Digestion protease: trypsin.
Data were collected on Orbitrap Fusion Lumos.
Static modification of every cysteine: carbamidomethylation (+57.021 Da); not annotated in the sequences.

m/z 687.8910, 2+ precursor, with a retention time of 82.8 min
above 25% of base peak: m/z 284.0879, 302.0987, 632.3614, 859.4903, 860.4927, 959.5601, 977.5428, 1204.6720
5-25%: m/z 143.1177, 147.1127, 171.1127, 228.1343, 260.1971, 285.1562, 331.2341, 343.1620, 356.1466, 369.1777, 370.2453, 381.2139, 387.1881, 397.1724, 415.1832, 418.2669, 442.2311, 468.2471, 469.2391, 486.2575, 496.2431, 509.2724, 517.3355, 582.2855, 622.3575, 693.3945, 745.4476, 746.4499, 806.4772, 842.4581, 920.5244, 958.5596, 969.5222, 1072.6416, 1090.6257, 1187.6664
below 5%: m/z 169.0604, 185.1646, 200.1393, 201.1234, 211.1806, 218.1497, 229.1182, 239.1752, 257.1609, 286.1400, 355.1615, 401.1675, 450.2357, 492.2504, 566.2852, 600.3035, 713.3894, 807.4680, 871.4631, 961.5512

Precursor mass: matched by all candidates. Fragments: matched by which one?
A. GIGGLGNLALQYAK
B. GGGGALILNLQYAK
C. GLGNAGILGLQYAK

Option: A; peptide: GIGGLGNLALQYAK.

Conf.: firm, 99%
Fragment annotation: 147.1127 (y1) | 218.1497 (y2) | 381.2139 (y3) | 509.2724 (y4) | 622.3575 (y5) | 693.3945 (y6) | 806.4772 (y7) | 920.5244 (y8) | 977.5428 (y9) | 1090.6257 (y10) | 1204.6720 (y12) | 171.1127 (b2) | 228.1343 (b3) | 285.1562 (b4) | 201.1234 (y2-NH3) | 492.2504 (y4-NH3) | 143.1177 (a2) | 200.1393 (a3) | 257.1609 (a4)